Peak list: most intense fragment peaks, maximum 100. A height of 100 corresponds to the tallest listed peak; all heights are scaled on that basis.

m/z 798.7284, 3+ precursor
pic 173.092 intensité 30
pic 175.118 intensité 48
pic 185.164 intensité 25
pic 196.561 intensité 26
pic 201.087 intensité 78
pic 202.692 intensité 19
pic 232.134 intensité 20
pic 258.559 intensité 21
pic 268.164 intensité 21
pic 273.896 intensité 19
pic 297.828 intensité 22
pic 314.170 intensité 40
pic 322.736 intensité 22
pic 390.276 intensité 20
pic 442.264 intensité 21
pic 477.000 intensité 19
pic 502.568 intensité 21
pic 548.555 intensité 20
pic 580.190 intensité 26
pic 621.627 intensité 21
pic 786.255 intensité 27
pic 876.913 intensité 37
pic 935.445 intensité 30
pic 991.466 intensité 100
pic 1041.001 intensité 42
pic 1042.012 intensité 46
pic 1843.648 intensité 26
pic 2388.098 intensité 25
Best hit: EAIVTQADNFVDRPYNAVTDR (prob. 0.90)
Share of listed intensity explained: 49%
Cleavages seen: 6 of 20
From protein: Cytochrome P450, family 2, subfamily N, polypeptide 13 (LOC115592003, A0A671VYZ4)
Position in protein: 93-113
Organism: Sparus aurata
Precursor neutral mass: 2393.163 Da
Order not shown by the fragments: E1-A2, T5-Q6, A7-R13, P14-D20
Peak annotations:
173.092 a2
175.118 y1
201.087 b2
314.170 b3
442.264 int. IVTQ
876.913 y15++
935.445 y8
991.466 y17++
1041.001 y18++

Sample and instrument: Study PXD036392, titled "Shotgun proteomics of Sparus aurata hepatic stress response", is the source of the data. Sampled organism(s): Sparus aurata. Digestion protease: trypsin. The data come from Q Exactive.